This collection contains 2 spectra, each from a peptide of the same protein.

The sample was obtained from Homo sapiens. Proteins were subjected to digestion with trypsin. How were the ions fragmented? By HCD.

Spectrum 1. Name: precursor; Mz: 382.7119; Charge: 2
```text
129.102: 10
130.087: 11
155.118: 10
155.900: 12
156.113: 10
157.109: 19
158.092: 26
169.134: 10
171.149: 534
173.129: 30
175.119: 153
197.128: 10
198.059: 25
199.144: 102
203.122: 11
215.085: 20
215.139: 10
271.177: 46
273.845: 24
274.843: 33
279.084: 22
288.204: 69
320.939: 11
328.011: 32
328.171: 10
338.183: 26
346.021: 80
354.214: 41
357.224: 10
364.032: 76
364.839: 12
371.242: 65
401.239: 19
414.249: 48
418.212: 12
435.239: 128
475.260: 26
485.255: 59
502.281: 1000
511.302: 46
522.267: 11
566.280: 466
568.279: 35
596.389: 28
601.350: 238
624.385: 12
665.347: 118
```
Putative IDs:
1) VVMM[Oxidation]IR: confident
Matched peaks:
| m/z | ion |
|---|---|
| 157.109 | y1-H2O |
| 158.092 | y1-NH3 |
| 171.149 | a2 |
| 175.119 | y1 |
| 199.144 | b2 |
| 271.177 | y2-NH3 |
| 279.084 | int. MM[Oxidation] |
| 288.204 | y2 |
| 371.242 | y3-CH4SO |
| 418.212 | y3-NH3 |
| 435.239 | y3 |
| 502.281 | y4-CH4SO |
| 566.280 | y4 |
| 601.350 | y5-CH4SO |
| 665.347 | y5 |

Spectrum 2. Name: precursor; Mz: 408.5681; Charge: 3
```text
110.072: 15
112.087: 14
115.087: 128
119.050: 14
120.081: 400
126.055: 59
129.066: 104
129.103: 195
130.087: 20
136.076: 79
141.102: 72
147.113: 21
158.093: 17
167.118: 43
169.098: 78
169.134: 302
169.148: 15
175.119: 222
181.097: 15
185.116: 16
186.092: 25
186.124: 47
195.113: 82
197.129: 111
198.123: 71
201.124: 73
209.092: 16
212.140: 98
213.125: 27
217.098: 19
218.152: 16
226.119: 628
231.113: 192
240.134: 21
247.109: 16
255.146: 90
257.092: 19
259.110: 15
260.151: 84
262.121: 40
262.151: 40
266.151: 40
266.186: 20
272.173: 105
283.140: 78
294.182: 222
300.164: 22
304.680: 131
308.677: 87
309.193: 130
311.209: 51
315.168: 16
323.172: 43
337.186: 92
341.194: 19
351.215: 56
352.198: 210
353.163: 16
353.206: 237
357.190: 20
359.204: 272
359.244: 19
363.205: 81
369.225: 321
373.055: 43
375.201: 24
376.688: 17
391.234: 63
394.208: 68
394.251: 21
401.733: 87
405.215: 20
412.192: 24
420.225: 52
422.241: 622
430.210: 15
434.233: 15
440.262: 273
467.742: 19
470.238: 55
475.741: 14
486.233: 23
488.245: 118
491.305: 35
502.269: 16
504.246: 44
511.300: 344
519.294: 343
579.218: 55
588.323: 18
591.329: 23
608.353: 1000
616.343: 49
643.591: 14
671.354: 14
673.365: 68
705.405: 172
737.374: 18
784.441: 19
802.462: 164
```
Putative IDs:
1) PVPQPPPAAPPR: confident
Matched peaks:
| m/z | ion |
|---|---|
| 112.087 | immonium R-NH3 |
| 141.102 | int. PA-CO |
| 158.093 | y1-NH3 |
| 167.118 | int. PP-CO |
| 169.098 | int. PA |
| 169.134 | a2 |
| 175.119 | y1 |
| 185.116 | y3^2+ |
| 195.113 | int. PP |
| 197.129 | b2 |
| 198.123 | int. PQ-CO |
| 226.119 | int. PQ |
| 240.134 | int. PAA |
| 255.146 | y2-NH3 |
| 266.151 | int. PPA |
| 266.186 | a3 |
| 272.173 | y2 |
| 294.182 | b3 |
| 304.680 | y6^2+ |
| 323.172 | int. PQP |
| 337.186 | int. PPAA |
| 351.215 | y3-H2O |
| 352.198 | y3-NH3 |
| 353.206 | y7^2+ |
| 363.205 | int. PPPA |
| 369.225 | y3 |
| 401.733 | y8^2+ |
| 405.215 | b4-NH3 |
| 420.225 | int. PQPP |
| 422.241 | b4 |
| 440.262 | y4 |
| 502.269 | b5-NH3 |
| 511.300 | y5 |
| 519.294 | b5 |
| 591.329 | y6-NH3 |
| 608.353 | y6 |
| 616.343 | b6 |
| 705.405 | y7 |
| 784.441 | b8 |
| 802.462 | y8 |

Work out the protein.
Angiopoietin-related protein 2 (ANGPTL2, Q9UKU9).

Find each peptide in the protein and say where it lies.
PVPQPPPAAPPR (212-223), VVMMIR (481-486).

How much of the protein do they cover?
The covered part amounts to 18 of 493 residues (4%).